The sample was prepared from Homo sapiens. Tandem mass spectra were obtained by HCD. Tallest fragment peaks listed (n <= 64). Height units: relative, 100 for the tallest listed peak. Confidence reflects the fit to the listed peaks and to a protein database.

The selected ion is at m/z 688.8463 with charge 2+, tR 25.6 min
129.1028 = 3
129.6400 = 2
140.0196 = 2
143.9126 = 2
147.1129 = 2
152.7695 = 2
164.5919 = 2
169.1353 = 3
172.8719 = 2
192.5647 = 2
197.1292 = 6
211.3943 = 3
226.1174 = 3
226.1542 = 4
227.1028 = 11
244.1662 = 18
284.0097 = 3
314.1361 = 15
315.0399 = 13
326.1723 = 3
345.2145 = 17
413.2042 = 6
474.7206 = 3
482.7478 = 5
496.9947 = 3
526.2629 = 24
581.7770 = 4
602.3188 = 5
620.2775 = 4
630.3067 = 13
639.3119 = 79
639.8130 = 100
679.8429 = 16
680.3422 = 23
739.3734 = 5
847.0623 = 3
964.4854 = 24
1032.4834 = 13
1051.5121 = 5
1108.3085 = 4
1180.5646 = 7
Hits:
* VPESPQHAADTPK [0.99]
PTMs: none
Precursor mass error: +3.5 ppm
Intensity explained: 90%
Bond coverage: 9 of 12
Source protein: Probable splicing factor YJU2B (YJU2B, P13994)
Taxon: Homo sapiens
Observed mass: 1375.678 Da
Residues whose order the peaks leave open: P5-Q6, A8-D10
Interpreted peaks:
147.1129	y1
244.1662	y2
345.2145	y3
602.3188	y6
739.3734	y7
964.4854	y9
482.7478	y9²⁺
1051.5121	y10
526.2629	y10²⁺
1180.5646	y11
639.3119	y12²⁺
197.1292	b2
326.1723	b3
413.2042	b4
1032.4834	b10
129.1028	y1-H2O
226.1542	y2-H2O
581.7770	y11-H2O²⁺
630.3067	y12-H2O²⁺
169.1353	a2
679.8429	precursor-H2O²⁺
226.1174	int(PQ)
227.1028	int(PE)
314.1361	int(PES)
620.2775	int(PQHAAD)
639.8130	y12²⁺ isotope
680.3422	precursor-H2O²⁺ isotope